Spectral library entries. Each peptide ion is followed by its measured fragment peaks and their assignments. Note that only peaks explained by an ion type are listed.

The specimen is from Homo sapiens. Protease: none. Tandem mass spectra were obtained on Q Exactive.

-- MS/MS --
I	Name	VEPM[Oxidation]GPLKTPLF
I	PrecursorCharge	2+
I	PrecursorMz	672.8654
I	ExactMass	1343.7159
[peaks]
	'120.079': 19 imm F
	'166.086': 51 y1
	'183.149': 38 internal-PL-CO
	'201.123': 50 a2
	'211.144': 55 internal-PL
	'229.118': 46 b2
	'245.096': 100 internal-PM[Oxidation]
	'302.116': 18 internal-PM[Oxidation]G
	'376.223': 125 y3
	'396.261': 24 internal-GPLK
	'459.257': 10 y4-H2O
	'477.270': 61 y4
	'512.254': 35 internal-PM[Oxidation]GPL
	'605.368': 29 y5
	'640.348': 58 internal-PM[Oxidation]GPLK
	'815.503': 39 y7
	'872.523': 151 y8
	'955.564': 11 y9-CH4SO
	'969.506': 28 b9
	'1019.565': 55 y9
	'1098.600': 106 y10-H2O
	'1116.621': 999 y10
Estimated confidence: 99%